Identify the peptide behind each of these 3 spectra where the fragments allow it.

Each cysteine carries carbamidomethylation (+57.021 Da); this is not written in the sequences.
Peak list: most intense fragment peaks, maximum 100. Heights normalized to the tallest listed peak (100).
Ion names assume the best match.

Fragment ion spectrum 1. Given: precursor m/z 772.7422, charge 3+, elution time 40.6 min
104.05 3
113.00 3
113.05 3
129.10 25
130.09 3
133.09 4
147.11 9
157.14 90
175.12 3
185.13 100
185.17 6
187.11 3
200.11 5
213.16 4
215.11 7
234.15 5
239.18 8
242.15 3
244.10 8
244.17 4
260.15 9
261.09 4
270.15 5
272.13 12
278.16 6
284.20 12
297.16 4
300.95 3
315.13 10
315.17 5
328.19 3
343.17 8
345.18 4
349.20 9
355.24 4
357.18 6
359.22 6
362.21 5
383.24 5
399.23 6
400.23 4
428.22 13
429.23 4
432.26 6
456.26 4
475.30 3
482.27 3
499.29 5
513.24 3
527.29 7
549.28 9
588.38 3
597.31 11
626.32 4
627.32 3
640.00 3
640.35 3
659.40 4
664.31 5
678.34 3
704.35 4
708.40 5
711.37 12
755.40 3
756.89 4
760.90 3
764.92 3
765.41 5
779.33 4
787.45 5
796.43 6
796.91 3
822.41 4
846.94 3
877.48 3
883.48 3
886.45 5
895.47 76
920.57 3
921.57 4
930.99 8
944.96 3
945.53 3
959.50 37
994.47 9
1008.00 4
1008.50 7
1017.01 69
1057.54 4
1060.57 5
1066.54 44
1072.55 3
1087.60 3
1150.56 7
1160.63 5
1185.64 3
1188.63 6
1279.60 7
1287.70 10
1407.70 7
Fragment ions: 147.11: y1 +K | 278.16: y2 +M | 349.20: y3 +A | 549.28: y5 +AE | 664.31: y6 +D | 779.33: y7 +D | 994.47: y9 +SK | 1150.56: y11 +GV | 1279.60: y12 +E | 1407.70: y13 +K | 704.35: y13^2 | 760.90: y14^2 +I | 846.94: y16^2 +TA | 895.47: y17^2 +P | 930.99: y18^2 +A | 959.50: y19^2 +G | 1017.01: y20^2 +D | 678.34: y20^3 | 1066.54: y21^2 +V | 711.37: y21^3 | 185.13: b2 +AL | 284.20: b3 +V | 399.23: b4 +D | 456.26: b5 +G | 527.29: b6 +A | 796.43: b9 +PTA | 129.10: y1-18 | 130.09: y1-17 | 260.15: y2-18 | 886.45: y17-18^2 | 1008.00: y20-18^2 | 1008.50: y20-17^2 | 1057.54: y21-18^2 | 157.14: a2 | 499.29: a6 | 185.17: internal LV-28 | 187.11: internal VS | 213.16: internal LV | 215.11: internal VD | 244.10: internal DGA | 270.15: internal APT | 272.13: internal VDG | 297.16: internal KEG-18 | 315.17: internal KEG | 343.17: internal VDGA | 383.24: internal PTAI | 104.05: immonium M
First choice: ALVDGAPTAIKEGVSKDDAEAMK [0.50]; ALVDGAPTALKEGVSKDDAEAMK [0.50]
Observed mass: 2315.205 Da

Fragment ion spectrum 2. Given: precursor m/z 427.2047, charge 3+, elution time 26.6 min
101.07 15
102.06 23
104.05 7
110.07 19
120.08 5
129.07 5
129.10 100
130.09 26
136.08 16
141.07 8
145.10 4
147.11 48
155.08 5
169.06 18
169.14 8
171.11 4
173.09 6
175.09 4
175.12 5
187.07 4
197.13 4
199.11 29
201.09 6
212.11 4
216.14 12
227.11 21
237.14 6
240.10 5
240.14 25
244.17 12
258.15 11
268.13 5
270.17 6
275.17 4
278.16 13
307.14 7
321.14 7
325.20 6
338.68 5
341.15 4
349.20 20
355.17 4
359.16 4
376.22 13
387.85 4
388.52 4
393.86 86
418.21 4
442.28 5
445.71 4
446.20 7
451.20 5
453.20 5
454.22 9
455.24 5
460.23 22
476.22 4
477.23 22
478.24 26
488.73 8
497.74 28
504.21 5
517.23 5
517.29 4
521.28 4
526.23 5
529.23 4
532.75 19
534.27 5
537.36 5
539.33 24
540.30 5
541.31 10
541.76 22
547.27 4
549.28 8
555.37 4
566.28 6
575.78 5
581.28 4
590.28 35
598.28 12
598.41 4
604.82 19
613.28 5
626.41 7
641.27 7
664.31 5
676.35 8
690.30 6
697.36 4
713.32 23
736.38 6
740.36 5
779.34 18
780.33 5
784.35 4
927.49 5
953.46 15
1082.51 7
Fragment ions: 147.11: y1 +K | 278.16: y2 +M | 349.20: y3 +A | 478.24: y4 +E | 549.28: y5 +A | 664.31: y6 +D | 779.34: y7 +D | 454.22: y8^2 +K | 497.74: y9^2 +S | 547.27: y10^2 +V | 575.78: y11^2 +G | 187.07: b2 +EG | 129.10: y1-18 | 130.09: y1-17 | 460.23: y4-18 | 445.71: y8-17^2 | 488.73: y9-18^2 | 169.06: b2-18 | 268.13: b3-18 | 355.17: b4-18 | 713.32: b7-18 | 784.35: b8-18 | 102.06: a1 | 258.15: a3 | 359.16: internal KDD | 446.20: internal SKDD | 104.05: immonium M
First choice: EGVSKDDAEAMK [0.99]
Chemical formula: C51H86N14O22S; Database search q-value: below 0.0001; Observed mass: 1278.592 Da; Order taken from the database: none
Probably co-isolated: VPEGGYHYTQK (3+, m/z 426.88): 197.13: b2 | 275.17: y2 | 376.22: y3 | 676.35: y5 | 953.46: y8 | 1082.51: y9

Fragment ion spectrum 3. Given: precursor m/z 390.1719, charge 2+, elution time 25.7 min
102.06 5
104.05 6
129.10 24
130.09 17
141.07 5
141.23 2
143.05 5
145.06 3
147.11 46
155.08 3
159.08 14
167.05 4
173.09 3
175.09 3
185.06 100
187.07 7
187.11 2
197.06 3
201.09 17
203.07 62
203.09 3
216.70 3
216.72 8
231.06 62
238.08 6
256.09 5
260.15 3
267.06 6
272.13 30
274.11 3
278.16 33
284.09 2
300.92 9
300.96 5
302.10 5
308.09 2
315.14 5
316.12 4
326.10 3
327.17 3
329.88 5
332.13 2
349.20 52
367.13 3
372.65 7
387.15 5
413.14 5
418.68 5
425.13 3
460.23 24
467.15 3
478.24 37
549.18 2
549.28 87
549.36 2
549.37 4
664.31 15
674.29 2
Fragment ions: 147.11: y1 +K | 278.16: y2 +M | 349.20: y3 +A | 478.24: y4 +E | 549.28: y5 +A | 664.31: y6 +D | 231.06: b2 +DD | 302.10: b3 +A | 129.10: y1-18 | 130.09: y1-17 | 260.15: y2-18 | 460.23: y4-18 | 284.09: b3-18 | 413.14: b4-18 | 203.07: a2 | 274.11: a3 | 159.08: internal DA-28 | 173.09: internal AE-28 | 175.09: internal AM-28 | 187.07: internal DA | 201.09: internal AE | 203.09: internal AM | 272.13: internal AEA | 316.12: internal DAE | 332.13: internal EAM | 387.15: internal DAEA | 102.06: immonium E | 104.05: immonium M
First choice: DDAEAMK [0.99]
Chemical formula: C30H50N8O14S; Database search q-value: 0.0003; Observed mass: 778.329 Da; Order taken from the database: none

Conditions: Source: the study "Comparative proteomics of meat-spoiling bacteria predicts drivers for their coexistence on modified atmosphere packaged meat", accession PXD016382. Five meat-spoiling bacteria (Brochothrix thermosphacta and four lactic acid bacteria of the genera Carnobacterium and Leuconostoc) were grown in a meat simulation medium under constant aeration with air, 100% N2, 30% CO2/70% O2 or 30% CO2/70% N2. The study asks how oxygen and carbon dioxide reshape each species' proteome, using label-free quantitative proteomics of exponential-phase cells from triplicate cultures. Proteolysis was carried out with trypsin. Fragmentation by HCD; spectra measured on Q Exactive HF-X.